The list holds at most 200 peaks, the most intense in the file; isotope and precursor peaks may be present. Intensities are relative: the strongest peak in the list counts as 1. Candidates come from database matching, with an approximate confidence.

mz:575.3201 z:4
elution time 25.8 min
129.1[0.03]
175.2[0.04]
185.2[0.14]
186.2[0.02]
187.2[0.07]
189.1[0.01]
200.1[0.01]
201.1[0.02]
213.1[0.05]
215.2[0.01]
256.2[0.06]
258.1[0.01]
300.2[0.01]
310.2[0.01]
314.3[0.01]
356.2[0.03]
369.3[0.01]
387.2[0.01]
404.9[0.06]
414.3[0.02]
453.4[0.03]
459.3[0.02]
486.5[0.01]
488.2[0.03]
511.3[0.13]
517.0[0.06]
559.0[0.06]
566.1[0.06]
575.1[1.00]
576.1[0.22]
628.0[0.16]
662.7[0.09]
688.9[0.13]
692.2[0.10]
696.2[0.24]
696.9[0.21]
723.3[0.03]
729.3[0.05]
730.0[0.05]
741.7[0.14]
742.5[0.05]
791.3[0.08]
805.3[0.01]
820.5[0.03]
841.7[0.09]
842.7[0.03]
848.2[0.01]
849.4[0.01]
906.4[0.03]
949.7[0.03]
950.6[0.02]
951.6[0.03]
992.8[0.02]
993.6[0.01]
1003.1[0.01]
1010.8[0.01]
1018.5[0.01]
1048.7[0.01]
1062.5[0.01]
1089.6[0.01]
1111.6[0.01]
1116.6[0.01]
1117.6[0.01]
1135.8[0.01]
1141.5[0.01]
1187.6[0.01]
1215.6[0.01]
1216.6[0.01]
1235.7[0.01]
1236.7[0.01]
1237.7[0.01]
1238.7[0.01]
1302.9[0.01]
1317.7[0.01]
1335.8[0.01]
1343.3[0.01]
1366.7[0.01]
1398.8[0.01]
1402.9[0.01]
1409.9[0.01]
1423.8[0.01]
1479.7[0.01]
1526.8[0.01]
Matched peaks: 175.2 y1 +R, 628.0 y11^2+, 692.2 y12^2+ +K, 741.7 y13^2+ +V, 791.3 y14^2+ +V, 841.7 y15^2+ +T, 906.4 y16^2+ +E, 949.7 y17^2+ +S, 992.8 y18^2+ +S, 662.7 y18^3+, 696.2 y19^3+ +T, 729.3 y20^3+ +V, 213.1 b2 +IV, 314.3 b3 +T, 201.1 b4^2+ +S, 488.2 b5 +S, 1237.7 y11-NH3, 185.2 a2, 1238.7 y11-NH3 iso1
Match: IVTSSETVVKPMTRPQAINAR
Chance of being right: 0.99
Precursor error: -0.5 ppm | Intensity explained: 33% | Bond coverage: 11 of 20 | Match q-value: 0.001 | Taxon: Mus musculus

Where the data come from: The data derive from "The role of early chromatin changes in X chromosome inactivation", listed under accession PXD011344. Sample from Mus musculus. Sample conditions: strain: TX1072 female embryonic stem cell line or derived clone; material: embryonic stem cell nuclear extract; extract: anti-FLAG immunoprecipitation, on-bead digest. The enzyme used for digestion was trypsin. Fragment spectra were generated by HCD and measured on Orbitrap Fusion. Expect fragment mass errors of up to 0.5 m/z.